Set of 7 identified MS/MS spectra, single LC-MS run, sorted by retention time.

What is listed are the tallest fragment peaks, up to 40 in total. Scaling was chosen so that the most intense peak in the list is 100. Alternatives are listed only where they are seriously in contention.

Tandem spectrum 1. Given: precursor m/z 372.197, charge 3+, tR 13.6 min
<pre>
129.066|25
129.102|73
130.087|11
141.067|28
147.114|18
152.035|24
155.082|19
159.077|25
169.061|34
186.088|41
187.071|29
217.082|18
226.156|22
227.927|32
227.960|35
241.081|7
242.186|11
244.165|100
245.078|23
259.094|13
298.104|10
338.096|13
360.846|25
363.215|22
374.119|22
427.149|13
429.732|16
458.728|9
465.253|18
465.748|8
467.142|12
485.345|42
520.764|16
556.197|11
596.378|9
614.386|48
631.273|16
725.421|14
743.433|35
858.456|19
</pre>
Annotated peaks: 147.11 is y1 | 244.17 is y2 | 485.35 is y4 | 614.39 is y5 | 743.43 is y6 | 858.46 is y7 | 429.73 is y7^2 | 465.25 is y8^2 | 186.09 is b2 | 129.10 is y1-H2O | 130.09 is y1-NH3 | 226.16 is y2-H2O | 596.38 is y5-H2O | 725.42 is y6-H2O | 363.22 is y6-H2O^2 | 520.76 is y9-NH3^2 | 169.06 is b2-NH3 | 159.08 is AD-CO internal | 187.07 is AD internal | 217.08 is DE-CO internal | 241.08 is EE-H2O internal | 242.19 is LK internal | 245.08 is DE internal | 259.09 is EE internal | 374.12 is DEE internal
Candidates, best first:
1. GQADEELKPK (prob. 0.99)
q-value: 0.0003

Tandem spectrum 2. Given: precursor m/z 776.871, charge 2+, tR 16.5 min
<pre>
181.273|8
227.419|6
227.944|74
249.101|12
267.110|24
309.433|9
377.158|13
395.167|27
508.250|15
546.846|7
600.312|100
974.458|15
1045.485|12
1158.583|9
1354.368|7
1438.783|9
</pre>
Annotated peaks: 600.31 is y6 | 974.46 is y10 | 1045.49 is y11 | 1158.58 is y12 | 267.11 is b2 | 395.17 is b3 | 508.25 is b4 | 249.10 is b2-H2O | 377.16 is b3-H2O
Candidates, best first:
1. EHQLASATDPPSGSR (prob. 0.90)
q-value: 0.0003
Species: Heterocephalus glaber

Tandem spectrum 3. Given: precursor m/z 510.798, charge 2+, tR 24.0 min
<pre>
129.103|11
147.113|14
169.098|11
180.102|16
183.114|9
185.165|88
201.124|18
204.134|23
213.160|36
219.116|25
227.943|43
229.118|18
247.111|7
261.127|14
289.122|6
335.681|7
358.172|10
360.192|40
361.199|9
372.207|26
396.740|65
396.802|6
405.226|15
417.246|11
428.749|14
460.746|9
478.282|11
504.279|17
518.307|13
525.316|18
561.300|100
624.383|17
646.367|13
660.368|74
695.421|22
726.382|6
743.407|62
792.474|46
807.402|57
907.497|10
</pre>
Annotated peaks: 147.11 is y1 | 525.32 is y4 | 624.38 is y5 | 695.42 is y6 | 792.47 is y7 | 396.74 is y7^2 | 907.50 is y8 | 229.12 is b2 | 129.10 is y1-H2O | 201.12 is a2 | 405.23 is PAVH internal | 518.31 is PAVHL internal | 646.37 is PAVHLQ internal
Candidates, best first:
1. IDPAVHLQK (prob. 0.99)
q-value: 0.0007
Apparently also in the isolation window: VIM[Oxidation]VGSGGVGK/2 at m/z 510.28, with 204.13 is y2 | 213.16 is b2 | 417.25 is y5 | 504.28 is y6 | 561.30 is y7 | 660.37 is y8 | 807.40 is y9

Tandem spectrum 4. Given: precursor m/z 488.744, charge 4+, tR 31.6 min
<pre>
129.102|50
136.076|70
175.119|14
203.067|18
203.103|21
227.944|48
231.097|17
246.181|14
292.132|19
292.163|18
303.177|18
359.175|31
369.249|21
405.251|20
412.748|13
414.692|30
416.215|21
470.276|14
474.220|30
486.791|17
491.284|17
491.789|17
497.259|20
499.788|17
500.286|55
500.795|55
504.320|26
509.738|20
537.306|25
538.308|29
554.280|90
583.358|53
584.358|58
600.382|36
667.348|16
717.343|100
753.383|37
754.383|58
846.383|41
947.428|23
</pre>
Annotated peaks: 175.12 is y1 | 303.18 is y2 | 497.26 is y4 | 554.28 is y5 | 717.34 is y6 | 359.18 is y6^2 | 846.38 is y7 | 947.43 is y8 | 474.22 is y8^2 | 509.74 is y9^2 | 292.16 is b2 | 405.25 is b3 | 504.32 is b4 | 414.69 is y7-H2O^2 | 600.38 is b5-NH3 | 203.07 is DS internal | 203.10 is TE-CO internal | 231.10 is TE internal | 136.08 is imm. Y
Candidates, best first:
1. YKIVLDSDATEYGGHQR (prob. 0.99)
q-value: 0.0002
Species: Heterocephalus glaber
Apparently also in the isolation window: RLEALKESAPVSEYQVK/4 at m/z 487.52, with 246.18 is y2 | 470.28 is b4 | 537.31 is y4 | 583.36 is b5 | 753.38 is y6

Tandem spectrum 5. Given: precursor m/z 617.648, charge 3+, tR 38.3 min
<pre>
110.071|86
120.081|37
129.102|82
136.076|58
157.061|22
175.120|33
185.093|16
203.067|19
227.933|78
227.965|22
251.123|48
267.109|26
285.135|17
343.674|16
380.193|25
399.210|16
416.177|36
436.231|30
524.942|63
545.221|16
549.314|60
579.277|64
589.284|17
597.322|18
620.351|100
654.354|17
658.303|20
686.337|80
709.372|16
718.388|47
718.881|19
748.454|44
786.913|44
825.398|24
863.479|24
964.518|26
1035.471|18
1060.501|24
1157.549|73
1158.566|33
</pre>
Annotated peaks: 175.12 is y1 | 436.23 is y3 | 549.31 is y4 | 620.35 is y5 | 748.45 is y6 | 863.48 is y7 | 964.52 is y8 | 597.32 is y10^2 | 718.39 is y12^2 | 786.91 is y13^2 | 524.94 is y13^3 | 416.18 is b3 | 545.22 is b4 | 658.30 is b5 | 709.37 is y12-H2O^2 | 251.12 is a2 | 267.11 is HE internal | 285.14 is FH internal | 380.19 is HEL internal | 110.07 is imm. H | 120.08 is imm. F
Candidates, best first:
1. MFHELTQTDKALFNR (prob. 0.99)
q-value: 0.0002

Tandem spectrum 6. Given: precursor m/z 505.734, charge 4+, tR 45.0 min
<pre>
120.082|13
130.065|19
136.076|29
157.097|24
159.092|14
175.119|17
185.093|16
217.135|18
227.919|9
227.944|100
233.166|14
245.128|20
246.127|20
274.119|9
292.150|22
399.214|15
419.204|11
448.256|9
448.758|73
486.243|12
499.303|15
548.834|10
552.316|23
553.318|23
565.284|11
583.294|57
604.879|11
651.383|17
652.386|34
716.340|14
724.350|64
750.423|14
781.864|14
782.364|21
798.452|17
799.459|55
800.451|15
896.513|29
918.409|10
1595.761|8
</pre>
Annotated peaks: 175.12 is y1 | 399.21 is y3 | 486.24 is y4 | 583.29 is y5 | 292.15 is y5^2 | 724.35 is y11^2 | 781.86 is y12^2 | 918.41 is y14^2 | 185.09 is b2 | 245.13 is y2-NH3 | 565.28 is y5-H2O | 157.10 is a2 | 419.20 is FRD internal | 120.08 is imm. F | 136.08 is imm. Y | 159.09 is imm. W | 782.36 is y12^2 13C
Candidates, best first:
1. SPSWDPFRDWYPSHSR (prob. 0.90)
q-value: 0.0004

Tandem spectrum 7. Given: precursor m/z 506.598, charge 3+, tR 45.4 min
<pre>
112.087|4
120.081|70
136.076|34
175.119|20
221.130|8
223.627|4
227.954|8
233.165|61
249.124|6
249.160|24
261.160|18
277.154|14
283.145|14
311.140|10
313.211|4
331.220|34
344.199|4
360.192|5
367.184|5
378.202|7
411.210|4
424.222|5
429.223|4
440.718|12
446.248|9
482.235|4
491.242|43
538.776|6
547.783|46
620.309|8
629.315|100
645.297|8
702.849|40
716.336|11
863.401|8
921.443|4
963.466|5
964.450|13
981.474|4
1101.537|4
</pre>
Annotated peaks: 175.12 is y1 | 331.22 is y2 | 446.25 is y3 | 223.63 is y3^2 | 367.18 is y6^2 | 440.72 is y7^2 | 981.47 is y8 | 491.24 is y8^2 | 547.78 is y9^2 | 629.32 is y10^2 | 702.85 is y11^2 | 261.16 is b2 | 424.22 is b3 | 313.21 is y2-H2O | 429.22 is y3-NH3 | 645.30 is y5-NH3 | 716.34 is y6-NH3 | 863.40 is y7-NH3 | 963.47 is y8-H2O | 964.45 is y8-NH3 | 482.24 is y8-H2O^2 | 538.78 is y9-H2O^2 | 620.31 is y10-H2O^2 | 233.17 is a2 | 221.13 is TF-CO internal | 249.12 is TF internal | 249.16 is YL-CO internal | 277.15 is YL internal | 283.15 is FY-CO internal | 311.14 is FY internal | 360.19 is YLT-H2O internal | 378.20 is YLT internal | 112.09 is imm. R-NH3 | 120.08 is imm. F | 136.08 is imm. Y
Candidates, best first:
1. LFYLTFATDDRR (prob. 0.99)
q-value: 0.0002

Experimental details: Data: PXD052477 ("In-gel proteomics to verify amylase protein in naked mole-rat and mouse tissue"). Organisms in this study: Mus musculus and Heterocephalus glaber. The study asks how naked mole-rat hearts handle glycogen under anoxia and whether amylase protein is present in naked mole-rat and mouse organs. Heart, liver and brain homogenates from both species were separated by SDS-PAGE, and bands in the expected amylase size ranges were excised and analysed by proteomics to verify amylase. Tissue homogenized in RIPA, SDS-PAGE, gel bands (22-65 kDa) excised, reduced, alkylated, trypsin digested, StageTip cleanup; nanoLC C18 on Orbitrap Exploris 480 with FAIMS (-40/-60 V), DDA top 12. Sample conditions: extract: in-gel tryptic digest. Digested with trypsin. Acquisition details: instrument Orbitrap Exploris 480, fragmentation HCD.